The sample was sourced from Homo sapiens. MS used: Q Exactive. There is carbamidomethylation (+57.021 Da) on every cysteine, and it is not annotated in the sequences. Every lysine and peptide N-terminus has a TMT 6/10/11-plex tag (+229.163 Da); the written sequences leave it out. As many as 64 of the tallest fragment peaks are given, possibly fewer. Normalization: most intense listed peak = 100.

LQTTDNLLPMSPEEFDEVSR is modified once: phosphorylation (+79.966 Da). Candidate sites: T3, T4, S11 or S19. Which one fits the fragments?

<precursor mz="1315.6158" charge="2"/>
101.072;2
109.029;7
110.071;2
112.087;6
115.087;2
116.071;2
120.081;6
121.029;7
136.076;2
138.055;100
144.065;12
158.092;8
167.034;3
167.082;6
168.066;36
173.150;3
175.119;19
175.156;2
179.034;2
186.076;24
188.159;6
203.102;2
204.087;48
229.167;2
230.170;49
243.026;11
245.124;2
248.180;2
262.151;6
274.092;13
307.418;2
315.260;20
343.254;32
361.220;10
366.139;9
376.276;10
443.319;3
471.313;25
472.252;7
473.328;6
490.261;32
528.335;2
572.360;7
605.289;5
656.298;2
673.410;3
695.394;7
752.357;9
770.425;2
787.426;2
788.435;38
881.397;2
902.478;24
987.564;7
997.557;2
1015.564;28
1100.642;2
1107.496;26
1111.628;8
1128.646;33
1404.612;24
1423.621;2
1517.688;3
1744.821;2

Supporting ion data: b5 at 788.435, b7 at 1015.564 and b8 at 1128.646. Fit: S11, not T4. Fits S11, not T3: b5 at 788.435, b7 at 1015.564 and b8 at 1128.646. For y3 at 361.220, y4 at 490.261 and y9 at 1107.496, S11 gives a match and placement on S19 gives none. Modification site S11, peptide LQTTDNLLPMS[Phospho]PEEFDEVSR.

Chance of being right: 0.99
Peaks accounted for: 230.17 -> intact tag, 788.44 -> b5, 1128.65 -> b8, 343.25 -> b1, 490.26 -> y4, 1015.56 -> b7, 1107.50 -> y9, 471.31 -> b2, 902.48 -> b6, 1404.61 -> y12-H3PO4, 315.26 -> a1, 175.12 -> y1, 361.22 -> y3, 752.36 -> y6, 158.09 -> y1-NH3, 1111.63 -> b8-NH3, 472.25 -> y4-H2O, 572.36 -> b3, 987.56 -> a7, 112.09 -> immonium R-NH3, 120.08 -> immonium F, 262.15 -> y2, 605.29 -> y5, 443.32 -> a2, 673.41 -> b4, 1517.69 -> y13-H3PO4, 881.40 -> y7, 1744.82 -> y15-H3PO4, 1100.64 -> a8, 245.12 -> y2-NH3, 770.43 -> b5-H2O, 997.56 -> b7-H2O, 203.10 -> internal TT, 101.07 -> immonium Q